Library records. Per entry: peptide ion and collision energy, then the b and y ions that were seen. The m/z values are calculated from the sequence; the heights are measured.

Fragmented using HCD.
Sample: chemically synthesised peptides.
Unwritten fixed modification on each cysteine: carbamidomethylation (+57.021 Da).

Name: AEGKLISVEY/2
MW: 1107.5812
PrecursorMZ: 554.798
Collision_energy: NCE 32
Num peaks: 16
182.081 999 y1
201.087 200 b2
258.108 20 b3
311.124 120 y2
350.205 10 b7 2+
386.203 70 b4
497.224 40 y4
499.287 240 b5
610.308 40 y5
612.372 300 b6
699.404 300 b7
723.392 20 y6
798.472 330 b8
908.509 140 y8
927.515 150 b9
1037.551 20 y9

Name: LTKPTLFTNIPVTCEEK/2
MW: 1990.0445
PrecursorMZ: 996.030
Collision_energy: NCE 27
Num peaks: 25
215.139 100 b2
276.155 90 y2
343.234 120 b3
405.198 40 y3
440.287 80 b4
541.334 30 b5
565.229 140 y4
654.419 170 b6
666.276 210 y5
801.487 100 b7
824.916 290 y14 2+
862.398 999 y7
888.964 500 y15 2+
902.535 50 b8
939.487 70 y16 2+
975.482 100 y8
1016.578 120 b9
1089.525 140 y9
1129.662 300 b10
1190.572 280 y10
1325.783 40 b12
1337.641 440 y11
1450.725 80 y12
1551.772 70 y13
1648.825 679 y14

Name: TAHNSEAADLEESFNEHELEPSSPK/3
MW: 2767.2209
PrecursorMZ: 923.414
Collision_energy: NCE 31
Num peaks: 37
147.113 85 y1
244.166 850 y2
310.151 659 b3
331.198 159 y3
424.194 223 b4
449.188 96 b9 2+
511.226 96 b5
512.259 149 y9 2+
515.282 999 y5
570.252 74 b11 2+
633.802 85 y11 2+
640.269 106 b6
644.325 202 y6
711.306 170 b7
750.852 85 y13 2+
757.409 213 y7
782.343 117 b8
815.373 85 y14 2+
886.452 287 y8
897.370 319 b9
936.437 170 y16 2+
941.896 74 b17 2+
1010.454 159 b10
1023.511 234 y9
1029.469 117 y18 2+
1064.987 138 y19 2+
1127.480 149 b20 2+
1129.508 96 y20 2+
1139.496 74 b11
1173.024 170 y21 2+
1230.046 191 y22 2+
1266.596 191 y11
1413.664 96 y12
1500.697 128 y13
1502.639 74 b14
1629.739 85 y14
1758.782 64 y15

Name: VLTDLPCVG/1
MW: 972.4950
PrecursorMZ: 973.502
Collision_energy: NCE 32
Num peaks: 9
213.160 160 b2
314.207 30 b3
335.138 160 y3
429.234 290 b4
432.191 999 y4
542.318 80 b5
545.275 60 y5
799.402 20 b7
898.470 10 b8

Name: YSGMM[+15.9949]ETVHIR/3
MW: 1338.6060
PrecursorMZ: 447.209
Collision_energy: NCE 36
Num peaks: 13
175.119 699 y1
213.135 120 y3 2+
251.103 100 b2
288.203 490 y2
308.124 40 b3
313.193 40 y5 2+
425.262 859 y3
451.232 110 y7 2+
524.330 500 y4
545.263 40 y9 2+
625.378 899 y5
754.421 999 y6
901.456 140 y7

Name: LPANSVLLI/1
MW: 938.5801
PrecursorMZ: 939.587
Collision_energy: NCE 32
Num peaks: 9
211.144 182 b2
245.186 40 y2
282.181 172 b3
396.224 353 b4
483.256 343 b5
582.325 999 b6
695.409 464 b7
808.493 91 b8
826.503 40 y8

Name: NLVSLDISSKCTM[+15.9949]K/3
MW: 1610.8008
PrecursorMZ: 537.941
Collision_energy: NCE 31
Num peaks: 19
147.113 60 y1
228.134 310 b2
294.148 40 y2
327.203 150 b3
395.196 30 y3
429.196 40 y7 2+
485.738 170 y8 2+
543.252 230 y9 2+
555.227 70 y4
599.794 210 y10 2+
643.310 999 y11 2+
683.321 60 y5
692.844 949 y12 2+
749.386 40 y13 2+
770.354 120 y6
857.386 390 y7
970.470 100 y8
1085.497 130 y9
1198.581 20 y10

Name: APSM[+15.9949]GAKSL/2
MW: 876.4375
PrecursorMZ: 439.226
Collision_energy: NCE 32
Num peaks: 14
132.102 200 y1
169.097 240 b2
219.134 320 y2
256.129 50 b3
347.229 140 y3
355.181 50 y7 2+
403.707 999 y8 2+
460.186 160 b5
475.287 300 y5
531.223 80 b6
622.323 150 y6
659.318 100 b7
709.355 649 y7
806.408 110 y8